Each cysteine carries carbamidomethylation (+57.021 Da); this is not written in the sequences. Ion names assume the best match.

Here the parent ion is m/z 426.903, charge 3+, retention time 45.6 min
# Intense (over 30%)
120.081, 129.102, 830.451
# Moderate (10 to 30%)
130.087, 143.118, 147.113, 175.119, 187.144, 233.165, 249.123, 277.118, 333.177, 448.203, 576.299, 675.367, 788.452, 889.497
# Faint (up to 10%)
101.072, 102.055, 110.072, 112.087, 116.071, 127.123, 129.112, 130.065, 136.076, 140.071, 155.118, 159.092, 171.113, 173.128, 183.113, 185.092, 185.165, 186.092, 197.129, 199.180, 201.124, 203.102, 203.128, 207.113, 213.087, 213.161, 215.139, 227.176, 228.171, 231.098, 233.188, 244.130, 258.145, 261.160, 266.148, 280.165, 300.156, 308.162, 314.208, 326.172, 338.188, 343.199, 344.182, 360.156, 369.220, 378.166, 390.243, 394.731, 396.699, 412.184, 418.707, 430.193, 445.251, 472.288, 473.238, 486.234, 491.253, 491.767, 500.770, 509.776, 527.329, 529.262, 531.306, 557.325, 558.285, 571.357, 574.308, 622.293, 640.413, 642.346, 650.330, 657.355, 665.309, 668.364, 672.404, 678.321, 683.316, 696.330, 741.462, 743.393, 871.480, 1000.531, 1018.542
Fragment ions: y1 +K = 147.113, y3 +GE = 333.177, y4 +D = 448.203, y5 +K = 576.299, y6 +V = 675.367, y6²⁺ = 338.188, y7 +L = 788.452, y7²⁺ = 394.731, y8 +T = 889.497, y8²⁺ = 445.251, y9 +E = 1018.542, y9²⁺ = 509.776, b2 +LF = 261.160, b4 +ET = 491.253, y1-H2O = 129.102, y1-NH3 = 130.087, y2-H2O = 258.145, y4-H2O = 430.193, y5-H2O = 558.285, y6-H2O = 657.355, y8-H2O = 871.480, y9-H2O = 1000.531, y9-H2O²⁺ = 500.770, y10-H2O²⁺ = 574.308, b4-H2O = 473.238, a2 = 233.165, LV-CO internal = 185.165, TL-CO internal = 187.144, TL-H2O internal = 197.129, ET-CO internal = 203.102, ET-H2O internal = 213.087, LV internal = 213.161, TL internal = 215.139, VK internal = 228.171, ET internal = 231.098, KD internal = 244.130, FE-CO internal = 249.123, FE internal = 277.118, TLV internal = 314.208, ETL-H2O internal = 326.172, VKD internal = 343.199, ETL internal = 344.182, FET-H2O internal = 360.156, FET internal = 378.166, immonium E = 102.055, immonium F = 120.081
First choice: LFETLVKDGEK (confidence 99%)
Calculated monoisotopic mass: 1277.6867 Da
Share of listed intensity explained: 70%
Bond coverage: 8 of 10
Neutral mass: 1277.687 Da
Residues whose order the peaks leave open: L1-F2, G9-E10

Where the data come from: Peptides were generated by digestion with trypsin. Instrument: Q Exactive; fragmentation: HCD.